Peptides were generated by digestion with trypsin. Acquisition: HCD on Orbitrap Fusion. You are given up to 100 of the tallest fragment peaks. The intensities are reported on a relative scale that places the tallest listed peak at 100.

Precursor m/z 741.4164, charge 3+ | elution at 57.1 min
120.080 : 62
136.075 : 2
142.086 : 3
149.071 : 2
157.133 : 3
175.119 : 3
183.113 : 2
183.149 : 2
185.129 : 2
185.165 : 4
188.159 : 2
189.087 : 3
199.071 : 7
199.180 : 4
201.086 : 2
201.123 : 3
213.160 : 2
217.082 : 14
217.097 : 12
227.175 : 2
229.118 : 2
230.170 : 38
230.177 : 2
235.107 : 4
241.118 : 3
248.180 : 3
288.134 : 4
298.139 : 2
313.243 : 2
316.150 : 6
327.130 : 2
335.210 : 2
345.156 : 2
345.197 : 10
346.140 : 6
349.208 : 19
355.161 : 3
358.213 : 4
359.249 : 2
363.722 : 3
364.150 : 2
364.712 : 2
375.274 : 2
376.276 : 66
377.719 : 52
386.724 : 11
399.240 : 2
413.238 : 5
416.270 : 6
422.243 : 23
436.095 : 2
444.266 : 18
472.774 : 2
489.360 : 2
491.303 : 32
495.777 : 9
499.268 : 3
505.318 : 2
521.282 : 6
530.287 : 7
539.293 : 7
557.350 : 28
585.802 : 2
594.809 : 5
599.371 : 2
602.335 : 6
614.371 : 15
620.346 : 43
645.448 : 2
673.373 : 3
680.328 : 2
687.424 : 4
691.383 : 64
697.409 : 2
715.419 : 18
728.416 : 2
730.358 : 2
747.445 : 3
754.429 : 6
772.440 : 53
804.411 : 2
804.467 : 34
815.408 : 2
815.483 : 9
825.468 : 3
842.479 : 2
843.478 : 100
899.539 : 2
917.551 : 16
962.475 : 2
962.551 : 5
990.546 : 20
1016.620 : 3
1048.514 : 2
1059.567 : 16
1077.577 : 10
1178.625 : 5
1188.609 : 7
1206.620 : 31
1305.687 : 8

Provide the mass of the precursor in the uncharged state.
It is 2221.227 Da, since (m/z − 1.00728) × 3 gives that value.

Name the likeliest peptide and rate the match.
[TMT6plex]-DVLGTGAFSEVILAEDK[TMT6plex] (firm)

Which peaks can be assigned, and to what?
120.080 (imm. F), 157.133 (LA-CO internal), 185.129 (LA internal), 185.165 (VL-CO internal), 189.087 (SE-CO internal), 199.071 (SE-H2O internal), 199.180 (IL-CO internal), 201.086 (AE internal), 201.123 (EV-CO internal), 213.160 (VL internal), 217.082 (SE internal), 217.097 (FS-H2O internal), 227.175 (IL internal), 229.118 (EV internal), 230.170 (cleaved tag), 235.107 (FS internal), 298.139 (SEV-H2O internal), 316.150 (SEV internal), 345.197 (b1), 346.140 (FSE-H2O internal), 359.249 (y1-NH3), 364.150 (FSE internal), 376.276 (y1), 416.270 (a2), 444.266 (b2), 491.303 (y2), 557.350 (b3), 602.335 (y3-H2O), 614.371 (b4), 620.346 (y3), 673.373 (y4-H2O), 687.424 (a5), 691.383 (y4), 697.409 (b5-H2O), 715.419 (b5), 772.440 (b6), 804.467 (y5), 815.483 (a7), 825.468 (b7-H2O), 843.478 (b7), 899.539 (y6-H2O), 917.551 (y6), 962.551 (a8), 990.546 (b8), 1016.620 (y7), 1059.567 (b9-H2O), 1077.577 (b9), 1178.625 (a10), 1188.609 (b10-H2O), 1206.620 (b10), 1305.687 (b11)

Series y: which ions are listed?
y1, y2, y3, y4, y5, y6 and y7.

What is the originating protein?
Calcium/calmodulin-dependent protein kinase type 1 (Camk1, Q63450), residues 24 to 40.